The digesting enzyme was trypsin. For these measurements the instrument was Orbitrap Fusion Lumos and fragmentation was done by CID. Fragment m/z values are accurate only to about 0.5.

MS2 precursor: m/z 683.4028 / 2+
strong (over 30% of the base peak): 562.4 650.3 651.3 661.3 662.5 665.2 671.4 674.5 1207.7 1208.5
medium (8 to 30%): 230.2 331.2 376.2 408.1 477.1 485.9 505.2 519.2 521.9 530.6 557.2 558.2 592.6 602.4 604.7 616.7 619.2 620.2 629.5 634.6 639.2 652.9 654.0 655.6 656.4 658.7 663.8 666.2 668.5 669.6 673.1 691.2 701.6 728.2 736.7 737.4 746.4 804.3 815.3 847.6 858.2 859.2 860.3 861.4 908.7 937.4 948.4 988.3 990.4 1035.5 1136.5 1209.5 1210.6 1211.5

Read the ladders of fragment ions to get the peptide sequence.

Neutral precursor mass: 1364.791 Da, from m/z 683.4028 at charge 2+.

y series, read from the C-terminus, beginning at water plus a proton (19.018):
y1 376.2: +357.2 = K(+229.16)
y2 505.2: +129.0 = E
y3 562.4: +57.2 = G
y5 746.4: +184.0 = a gap that fits A + L/I, or P + S (order open)
y6 847.6: +101.2 = T
y7 948.4: +100.8 = T
y8 1035.5: +87.1 = S
What is left from the last y ion to MH+: 330.3 = T with the terminal +229.16

Starting from a proton (1.007), the b series reads from the N-terminus:
b1 331.2: +330.2 = T with the terminal +229.16
b3 519.2: +188.0 = a gap that fits G + M, or S + T (order open)
b4 620.2: +101.0 = T
b5 691.2: +71.0 = A
b6 804.3: +113.1 = L/I
b7 861.4: +57.1 = G
b8 990.4: +129.0 = E
Subtracting water and the last b ion from MH+: 357.4 = K(+229.16)

It matches (+229.16)-TSTTALGEK(+229.16), which is 1364.792 Da by calculation. These steps cannot tell L from I.

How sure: 99%
Annotated peaks: 331.2 = b1; 376.2 = y1; 505.2 = y2; 519.2 = b3; 562.4 = y3; 620.2 = b4; 674.5 = precursor-H2O++; 691.2 = b5; 746.4 = y5; 804.3 = b6; 847.6 = y6; 861.4 = b7; 948.4 = y7; 990.4 = b8; 1035.5 = y8